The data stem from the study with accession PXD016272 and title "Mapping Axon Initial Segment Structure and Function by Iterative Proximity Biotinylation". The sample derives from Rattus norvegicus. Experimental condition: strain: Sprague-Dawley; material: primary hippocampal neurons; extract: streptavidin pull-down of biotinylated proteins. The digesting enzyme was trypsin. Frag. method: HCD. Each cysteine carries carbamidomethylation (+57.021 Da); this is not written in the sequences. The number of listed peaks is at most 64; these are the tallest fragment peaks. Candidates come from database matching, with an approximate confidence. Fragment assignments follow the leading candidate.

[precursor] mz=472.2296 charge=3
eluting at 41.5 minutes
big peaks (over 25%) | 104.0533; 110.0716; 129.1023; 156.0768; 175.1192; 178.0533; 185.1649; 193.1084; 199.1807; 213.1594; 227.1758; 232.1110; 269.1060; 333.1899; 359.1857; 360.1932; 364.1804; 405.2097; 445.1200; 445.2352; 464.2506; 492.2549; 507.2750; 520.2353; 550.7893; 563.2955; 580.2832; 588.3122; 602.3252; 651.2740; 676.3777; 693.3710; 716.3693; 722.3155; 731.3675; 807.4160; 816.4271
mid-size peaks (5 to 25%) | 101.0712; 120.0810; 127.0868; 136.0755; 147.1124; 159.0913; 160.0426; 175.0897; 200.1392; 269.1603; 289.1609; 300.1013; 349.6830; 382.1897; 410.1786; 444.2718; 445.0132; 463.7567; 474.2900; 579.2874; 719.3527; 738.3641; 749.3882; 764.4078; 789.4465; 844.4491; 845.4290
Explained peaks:
imm. M 104.0533
imm. H 110.0716
y1 175.1192
y3 405.2097
b4 410.1786
y4 520.2353
b6 580.2832
y5 651.2740
b7 693.3710
y6 722.3155
b8 764.4078
Peptide: ASHNIGIAMDTER
Confidence: 99%
Formula: C57H95N19O21S
Monoisotopic mass: 1413.6671 Da
Precursor mass error: -0.1 ppm
Bond coverage: 7 of 12
Protein's organism: Rattus norvegicus
Measured neutral mass: 1413.667 Da
Likely interfering peptide: HMLPSGFR, 2+, precursor 472.74. Ions: b2 269.1060, b3 382.1897, y5 563.2955, y6 676.3777, y7 807.4160